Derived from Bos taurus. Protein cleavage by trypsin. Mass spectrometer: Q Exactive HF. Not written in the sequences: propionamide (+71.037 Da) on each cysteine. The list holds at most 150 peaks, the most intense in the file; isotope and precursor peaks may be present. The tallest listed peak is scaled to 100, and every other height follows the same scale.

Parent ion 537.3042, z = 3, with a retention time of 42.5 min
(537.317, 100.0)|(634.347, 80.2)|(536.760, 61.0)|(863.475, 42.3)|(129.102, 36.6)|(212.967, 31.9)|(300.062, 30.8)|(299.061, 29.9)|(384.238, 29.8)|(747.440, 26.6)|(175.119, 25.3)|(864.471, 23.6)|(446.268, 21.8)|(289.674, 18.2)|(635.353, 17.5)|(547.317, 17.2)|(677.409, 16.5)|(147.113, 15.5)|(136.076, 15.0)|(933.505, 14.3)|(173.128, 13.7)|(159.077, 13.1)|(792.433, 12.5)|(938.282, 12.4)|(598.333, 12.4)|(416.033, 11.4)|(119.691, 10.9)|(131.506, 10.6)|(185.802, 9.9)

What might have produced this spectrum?
LRNPPVN(deam)AISTTVAR
ID confidence: very high, 99%
Next best: none

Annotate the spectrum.
y6 634.347, b8 863.475, b3 384.238, y7 747.440, y1 175.119, y4 446.268, b5 2+ 289.674, y6 M+1 635.353, y5 547.317, b6 677.409, y9 933.505, b7 792.433

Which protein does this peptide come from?
Peroxisomal bifunctional enzyme (EHHADH, A0AAA9SND8), residues 16 to 30.

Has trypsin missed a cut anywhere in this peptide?
1 missed: after R2.

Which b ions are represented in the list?
b3, b5, b6, b7 and b8.

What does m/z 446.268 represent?
At m/z 446.268: y4, corresponding to the last 4 residues (TVAR), charge 1+.